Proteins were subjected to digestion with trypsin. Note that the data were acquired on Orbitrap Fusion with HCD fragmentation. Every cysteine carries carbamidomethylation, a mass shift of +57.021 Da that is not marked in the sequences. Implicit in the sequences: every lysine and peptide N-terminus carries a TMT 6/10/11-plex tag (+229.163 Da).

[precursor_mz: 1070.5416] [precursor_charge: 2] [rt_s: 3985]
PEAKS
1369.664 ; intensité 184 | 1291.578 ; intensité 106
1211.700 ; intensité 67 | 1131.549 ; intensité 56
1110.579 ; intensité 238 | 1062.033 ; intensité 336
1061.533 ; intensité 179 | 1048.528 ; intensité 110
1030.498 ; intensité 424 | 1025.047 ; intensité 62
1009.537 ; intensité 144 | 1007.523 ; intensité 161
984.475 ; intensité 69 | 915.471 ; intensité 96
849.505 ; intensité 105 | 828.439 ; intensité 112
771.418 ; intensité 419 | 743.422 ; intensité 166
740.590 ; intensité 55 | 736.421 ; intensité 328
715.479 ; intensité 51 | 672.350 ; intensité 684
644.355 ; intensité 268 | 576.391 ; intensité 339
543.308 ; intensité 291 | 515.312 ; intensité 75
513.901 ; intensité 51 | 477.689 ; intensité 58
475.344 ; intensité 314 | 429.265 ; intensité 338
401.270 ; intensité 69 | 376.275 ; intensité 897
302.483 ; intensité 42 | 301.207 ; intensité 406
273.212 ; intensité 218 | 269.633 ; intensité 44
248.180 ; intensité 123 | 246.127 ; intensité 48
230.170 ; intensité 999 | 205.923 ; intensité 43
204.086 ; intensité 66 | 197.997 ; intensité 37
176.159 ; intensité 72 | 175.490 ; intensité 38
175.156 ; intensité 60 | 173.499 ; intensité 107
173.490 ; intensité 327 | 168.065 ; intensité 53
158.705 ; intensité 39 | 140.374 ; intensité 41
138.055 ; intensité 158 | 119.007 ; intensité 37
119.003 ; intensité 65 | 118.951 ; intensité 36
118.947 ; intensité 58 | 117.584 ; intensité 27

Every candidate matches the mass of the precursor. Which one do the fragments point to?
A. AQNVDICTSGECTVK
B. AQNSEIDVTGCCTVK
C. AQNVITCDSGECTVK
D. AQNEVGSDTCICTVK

Option: D; peptide: AQNEVGSDTCICTVK. How many b and y ions match? 10 for A, 7 for B, 9 for C and 18 for D.

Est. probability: 99%
Identified fragments: 230.170 -> tag ion; 273.212 -> a1; 301.207 -> b1; 376.275 -> y1; 401.270 -> a2; 429.265 -> b2; 475.344 -> y2; 515.312 -> a3; 543.308 -> b3; 576.391 -> y3; 644.355 -> a4; 672.350 -> b4; 736.421 -> y4; 743.422 -> a5; 771.418 -> b5; 828.439 -> b6; 849.505 -> y5; 915.471 -> b7; 1009.537 -> y6; 1030.498 -> b8; 1061.533 -> parent-H2O(2+); 1062.033 -> parent-NH3(2+); 1110.579 -> y7; 1131.549 -> b9; 1291.578 -> b10; 1369.664 -> y10